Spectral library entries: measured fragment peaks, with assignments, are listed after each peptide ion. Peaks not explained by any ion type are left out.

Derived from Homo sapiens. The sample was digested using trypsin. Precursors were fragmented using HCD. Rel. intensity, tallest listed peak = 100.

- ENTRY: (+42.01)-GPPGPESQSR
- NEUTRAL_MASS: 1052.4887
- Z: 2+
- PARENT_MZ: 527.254
MZ 175.120 INT 6 <y1>;
MZ 197.093 INT 27 <b2>;
MZ 252.135 INT 7 <int(PPG)>;
MZ 294.148 INT 4 <b3>;
MZ 429.212 INT 36 <y8++>;
MZ 477.245 INT 7 <y4>;
MZ 477.739 INT 100 <y9++>;
MZ 518.247 INT 4 <parent-H2O++>;
MZ 703.339 INT 28 <y6>;
MZ 760.361 INT 24 <y7>;
MZ 857.417 INT 56 <y8>
Probability correct: 0.99

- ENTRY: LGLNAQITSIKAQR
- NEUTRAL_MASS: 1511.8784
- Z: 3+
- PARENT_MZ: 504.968
MZ 143.119 INT 16 <a2>;
MZ 158.094 INT 3 <y1-NH3>;
MZ 171.113 INT 17 <b2>;
MZ 175.120 INT 9 <y1>;
MZ 186.088 INT 5 <int(NA)>;
MZ 200.103 INT 21 <int(AQ)>;
MZ 228.135 INT 6 <int(LN)>;
MZ 242.151 INT 4 <int(QI)>;
MZ 285.156 INT 5 <int(GLN)>;
MZ 303.180 INT 5 <y2>;
MZ 314.147 INT 21 <int(NAQ)>;
MZ 356.194 INT 7 <int(GLNA)>;
MZ 374.215 INT 27 <y3>;
MZ 402.242 INT 9 <y7++>;
MZ 458.783 INT 17 <y8++>;
MZ 502.312 INT 32 <y4>;
MZ 513.808 INT 9 <y9-H2O++>;
MZ 514.302 INT 30 <y9-NH3++>;
MZ 558.333 INT 19 <y10++>;
MZ 606.835 INT 5 <y11-NH3++>;
MZ 607.335 INT 6 <y11-NH3++ iso1>;
MZ 700.404 INT 21 <y13++>;
MZ 702.425 INT 33 <y6>;
MZ 803.476 INT 100 <y7>;
MZ 916.563 INT 45 <y8>;
MZ 1027.603 INT 6 <y9-NH3>;
MZ 1044.623 INT 21 <y9>
Probability correct: 0.99

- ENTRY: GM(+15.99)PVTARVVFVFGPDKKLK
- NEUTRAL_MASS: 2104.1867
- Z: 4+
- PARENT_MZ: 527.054
MZ 120.081 INT 87 <F immonium>;
MZ 129.102 INT 47 <y1-H2O>;
MZ 130.085 INT 25 <y1-NH3>;
MZ 141.065 INT 24 <b2-CH4SO>;
MZ 147.113 INT 40 <y1>;
MZ 205.064 INT 66 <b2>;
MZ 364.735 INT 14 <y6++>;
MZ 393.247 INT 24 <y7++>;
MZ 476.037 INT 23 <y17++++>;
MZ 476.287 INT 29 <y17++++ iso1>;
MZ 511.057 INT 14 <parent-CH4SO++++>;
MZ 511.308 INT 26 <parent-CH4SO++++ iso1>;
MZ 516.316 INT 11 <y9++>;
MZ 516.382 INT 11 <y4>;
MZ 634.385 INT 100 <y17+++>;
MZ 728.462 INT 18 <y6>;
MZ 785.490 INT 62 <y7>;
MZ 844.508 INT 15 <y15-NH3++>;
MZ 853.015 INT 61 <y15++>;
MZ 902.538 INT 35 <y16++>;
MZ 932.562 INT 51 <y8>
Probability correct: 0.99